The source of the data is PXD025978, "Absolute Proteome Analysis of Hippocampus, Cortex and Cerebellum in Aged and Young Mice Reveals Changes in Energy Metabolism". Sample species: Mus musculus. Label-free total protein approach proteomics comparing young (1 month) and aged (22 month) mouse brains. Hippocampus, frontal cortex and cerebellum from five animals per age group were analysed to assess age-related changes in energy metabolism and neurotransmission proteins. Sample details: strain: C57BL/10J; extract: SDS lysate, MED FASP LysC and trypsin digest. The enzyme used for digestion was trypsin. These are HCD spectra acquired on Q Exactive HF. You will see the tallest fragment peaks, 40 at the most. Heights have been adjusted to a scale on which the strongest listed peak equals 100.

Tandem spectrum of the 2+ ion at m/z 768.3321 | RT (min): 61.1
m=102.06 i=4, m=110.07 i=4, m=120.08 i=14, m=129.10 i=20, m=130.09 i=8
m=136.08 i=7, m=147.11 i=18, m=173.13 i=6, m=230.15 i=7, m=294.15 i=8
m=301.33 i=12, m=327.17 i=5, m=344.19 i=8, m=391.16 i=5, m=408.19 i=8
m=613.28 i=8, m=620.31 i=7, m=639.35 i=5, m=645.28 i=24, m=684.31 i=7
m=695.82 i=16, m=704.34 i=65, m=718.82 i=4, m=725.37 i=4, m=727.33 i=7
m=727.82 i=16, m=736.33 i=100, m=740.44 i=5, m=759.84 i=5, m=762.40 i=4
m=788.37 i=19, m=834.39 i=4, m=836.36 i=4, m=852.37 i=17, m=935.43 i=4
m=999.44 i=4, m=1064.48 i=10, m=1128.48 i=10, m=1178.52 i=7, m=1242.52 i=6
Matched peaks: 147.11 y1, 294.15 y2, 408.19 y3, 684.31 y5, 852.37 b8, 999.44 b9, 1128.48 b10, 1242.52 b11, 129.10 y1-H2O, 130.09 y1-NH3, 230.15 y2-CH4SO, 344.19 y3-CH4SO, 391.16 y3-NH3, 620.31 y5-CH4SO, 788.37 b8-CH4SO, 935.43 b9-CH4SO, 1064.48 b10-CH4SO, 1178.52 b11-CH4SO, 736.33 prec-CH4SO²⁺, 102.06 imm. E, 120.08 imm. F
Best candidate: RM[Oxidation]AGSAFDFENM[Oxidation]K
Confidence: 0.90
Not ruled out: none close
Modifications: oxidation on M2 and oxidation on M12
Explained intensity: 59%
Bonds covered: 5 of 12
Protein: Rab GDP dissociation inhibitor alpha (Gdi1, P50396)
Species: Mus musculus